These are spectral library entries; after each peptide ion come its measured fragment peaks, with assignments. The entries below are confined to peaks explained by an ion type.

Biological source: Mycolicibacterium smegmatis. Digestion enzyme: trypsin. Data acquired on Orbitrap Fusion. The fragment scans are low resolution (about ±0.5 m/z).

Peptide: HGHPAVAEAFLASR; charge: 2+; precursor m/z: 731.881
167.01 : 8 = a2
175.20 : 12 = y1
195.15 : 48 = b2
314.17 : 100 = b3-18
332.18 : 26 = b3
566.64 : 12 = y11(2+)
626.14 : 33 = y12-18(2+)
634.86 : 15 = y12(2+)
663.51 : 5 = y13(2+)
664.33 : 6 = y6
723.08 : 7 = precursor-18(2+)
793.60 : 6 = y7
864.52 : 18 = y8
865.54 : 10 = y8 M+1
963.50 : 10 = y9
964.54 : 6 = y9 M+1
1034.61 : 13 = y10
1035.67 : 8 = y10 M+1
1131.67 : 88 = y11
1268.70 : 6 = y12
Posterior probability: 0.99

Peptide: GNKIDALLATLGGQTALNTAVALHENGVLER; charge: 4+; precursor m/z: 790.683
175.07 : 55 = y1
300.14 : 33 = b3 or b6(2+)
413.37 : 64 = b4 or b8(2+)
528.31 : 38 = b5
573.38 : 100 = y5
599.34 : 41 = b6
712.48 : 84 = b7
713.44 : 40 = b7 M+1
818.68 : 61 = y15(2+)
825.56 : 51 = b8
896.58 : 93 = b9
904.84 : 42 = y17(2+)
953.57 : 37 = y8
954.51 : 76 = y28(3+)
979.67 : 58 = b10-18
997.66 : 65 = b10
1025.87 : 75 = y20(2+)
1137.64 : 39 = y10
Posterior probability: 0.99

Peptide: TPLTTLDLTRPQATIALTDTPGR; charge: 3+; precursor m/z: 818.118
157.13 : 12 = y1-18
171.09 : 14 = a2
175.09 : 20 = y1
199.12 : 23 = b2
294.19 : 13 = b3-18
312.19 : 17 = b3
395.28 : 8 = b4-18
413.16 : 10 = b4
430.29 : 26 = y4
784.65 : 8 = y22(3+)
799.46 : 8 = y15(2+)
856.02 : 37 = y16(2+)
913.76 : 31 = y17(2+)
970.25 : 36 = y18(2+)
1020.80 : 84 = y19(2+)
1071.32 : 100 = y20(2+)
1127.83 : 42 = y21(2+)
1340.67 : 9 = y13
Posterior probability: 0.99

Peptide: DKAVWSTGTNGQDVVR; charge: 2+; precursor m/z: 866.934
159.12 : 19 = immonium W
175.13 : 45 = y1
226.16 : 38 = b2-18
244.15 : 29 = b2
287.16 : 17 = a3
297.18 : 47 = b3-18
315.16 : 54 = b3
373.25 : 24 = y3
386.35 : 30 = a4
414.30 : 53 = b4
415.21 : 18 = b4 M+1
787.40 : 14 = y7
888.38 : 15 = y8
945.51 : 44 = y9
946.49 : 29 = b9
1046.57 : 33 = y10
1047.58 : 16 = y10 M+1
1133.60 : 100 = y11
1134.58 : 63 = y11 M+1
1319.64 : 78 = y12
1320.66 : 79 = y12 M+1
Posterior probability: 0.99